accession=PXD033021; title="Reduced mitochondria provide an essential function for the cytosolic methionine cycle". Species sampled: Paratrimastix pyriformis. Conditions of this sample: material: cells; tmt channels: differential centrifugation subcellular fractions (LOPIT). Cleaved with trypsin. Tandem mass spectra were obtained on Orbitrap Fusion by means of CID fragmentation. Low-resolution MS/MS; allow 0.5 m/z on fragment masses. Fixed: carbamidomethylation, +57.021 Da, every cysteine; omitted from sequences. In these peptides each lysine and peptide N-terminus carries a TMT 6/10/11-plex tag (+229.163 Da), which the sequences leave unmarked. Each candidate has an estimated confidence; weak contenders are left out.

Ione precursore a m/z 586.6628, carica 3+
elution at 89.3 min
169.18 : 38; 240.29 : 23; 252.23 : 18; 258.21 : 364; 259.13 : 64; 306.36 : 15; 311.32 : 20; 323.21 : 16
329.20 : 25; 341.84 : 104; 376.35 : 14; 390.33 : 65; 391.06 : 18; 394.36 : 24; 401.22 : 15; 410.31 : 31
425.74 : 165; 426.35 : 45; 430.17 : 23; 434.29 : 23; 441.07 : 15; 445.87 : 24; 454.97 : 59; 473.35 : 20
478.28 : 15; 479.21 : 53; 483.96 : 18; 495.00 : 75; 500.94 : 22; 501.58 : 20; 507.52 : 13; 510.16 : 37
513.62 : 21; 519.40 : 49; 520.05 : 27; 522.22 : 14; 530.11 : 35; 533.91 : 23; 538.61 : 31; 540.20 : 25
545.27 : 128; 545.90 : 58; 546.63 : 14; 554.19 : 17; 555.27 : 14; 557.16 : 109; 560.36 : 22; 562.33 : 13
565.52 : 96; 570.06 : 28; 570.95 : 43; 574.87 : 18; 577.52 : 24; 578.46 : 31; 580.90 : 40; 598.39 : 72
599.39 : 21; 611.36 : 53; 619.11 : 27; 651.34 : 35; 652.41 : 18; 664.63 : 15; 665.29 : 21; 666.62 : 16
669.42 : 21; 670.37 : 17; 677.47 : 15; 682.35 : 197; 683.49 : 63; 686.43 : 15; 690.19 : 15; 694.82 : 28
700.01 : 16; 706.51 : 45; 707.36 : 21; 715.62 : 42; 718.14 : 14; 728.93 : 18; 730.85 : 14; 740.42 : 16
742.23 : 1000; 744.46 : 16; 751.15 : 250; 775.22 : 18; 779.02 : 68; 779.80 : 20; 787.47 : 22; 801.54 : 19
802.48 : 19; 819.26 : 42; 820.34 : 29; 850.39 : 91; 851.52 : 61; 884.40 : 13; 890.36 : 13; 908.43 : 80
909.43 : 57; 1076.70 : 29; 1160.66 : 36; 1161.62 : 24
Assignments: 258.21 y3; 329.20 y4; 430.17 y5; 598.39 y7; 669.42 y8; 908.43 y11; 540.20 b4; 611.36 b5; 682.35 b6; 341.84 b6²⁺; 850.39 b8; 425.74 b8²⁺; 545.27 b11²⁺; 1160.66 b12; 751.15 b16²⁺; 651.34 y8-H2O; 565.52 y14-H2O²⁺; 742.23 b16-H2O²⁺; 599.39 y7 isotope; 652.41 y8-H2O isotope; 683.49 b6 isotope; 851.52 b8 isotope; 909.43 y11 isotope; 1161.62 b12 isotope
First choice: APAAAAPAPAAAPATAPAA (almost certain, 99%)
Modifications: only the fixed ones
Elemental formula: C76[13C]4H129N20[15N]O23
Calculated mass: 1756.9675 Da
Bond coverage: 9 of 18
Taxon: Paratrimastix pyriformis
Observed mass: 1756.967 Da